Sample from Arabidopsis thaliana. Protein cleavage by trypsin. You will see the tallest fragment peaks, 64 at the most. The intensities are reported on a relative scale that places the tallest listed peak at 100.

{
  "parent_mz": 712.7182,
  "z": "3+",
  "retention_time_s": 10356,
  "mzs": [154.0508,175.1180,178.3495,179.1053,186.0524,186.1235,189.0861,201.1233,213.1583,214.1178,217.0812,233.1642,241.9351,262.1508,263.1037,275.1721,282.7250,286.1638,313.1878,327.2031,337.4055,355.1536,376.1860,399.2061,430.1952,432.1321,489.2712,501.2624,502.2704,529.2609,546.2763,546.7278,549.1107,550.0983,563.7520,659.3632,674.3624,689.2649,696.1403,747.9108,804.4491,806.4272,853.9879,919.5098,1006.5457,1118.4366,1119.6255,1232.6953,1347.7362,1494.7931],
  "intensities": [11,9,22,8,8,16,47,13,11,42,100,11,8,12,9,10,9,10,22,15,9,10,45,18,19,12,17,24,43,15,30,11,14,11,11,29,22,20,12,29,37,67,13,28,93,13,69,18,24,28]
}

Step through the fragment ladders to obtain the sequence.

The precursor at m/z 712.7182 with charge 3+ has a neutral mass of 2135.133 Da.

Starting from water plus a proton (19.018), the y series reads from the C-terminus:
y1 175.1180: +156.1002 = R
y2 262.1508: +87.0328 = S
y3 399.2061: +137.0553 = H
y4 546.2763: +147.0702 = F
y5 659.3632: +113.0869 = L/I
y6 806.4272: +147.0640 = F
y7 919.5098: +113.0826 = L/I
y8 1006.5457: +87.0359 = S
y9 1119.6255: +113.0798 = L/I
y10 1232.6953: +113.0698 = L/I
y11 1347.7362: +115.0409 = D
y12 1494.7931: +147.0569 = F
From the end of the y ladder to the whole peptide (MH+): 641.35 = a gap of unknown composition

b series read N-terminus first; origin at a proton (1.007):
b2 217.0812: +216.0739 = a gap, perhaps D + T, or E + S
b4 430.1952: +213.1140 = a gap, perhaps G + R, or N + V
b5 529.2609: +99.0657 = V

Between the cleavages of b 529.2609 and y 1494.7931, by the precursor mass: 113.09 = L/I

Combined: <gap 216.0739><gap 213.1140>VLFDLLSLFLFHSR. These steps give only the mass of each gap. Each L may be isoleucine.

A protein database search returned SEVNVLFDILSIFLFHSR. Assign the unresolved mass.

Gap 216.0739 -> SE (216.075)
Gap 213.1140 -> VN (213.111)
The peptide's calculated mass is 2135.142 Da.

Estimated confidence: 99%
Peak identities: 175.1180 y1, 262.1508 y2, 399.2061 y3, 546.2763 y4, 659.3632 y5, 806.4272 y6, 919.5098 y7, 1006.5457 y8, 1119.6255 y9, 1232.6953 y10, 1347.7362 y11, 674.3624 y11^2, 1494.7931 y12, 747.9108 y12^2, 804.4491 y13^2, 853.9879 y14^2, 217.0812 b2, 430.1952 b4, 529.2609 b5, 189.0861 a2, 501.2624 a5, 186.1235 int VN-CO, 201.1233 int LS, 213.1583 int VL, 214.1178 int VN, 263.1037 int FD, 313.1878 int VNV, 327.2031 int NVL, 376.1860 int LFD, 489.2712 int LFDI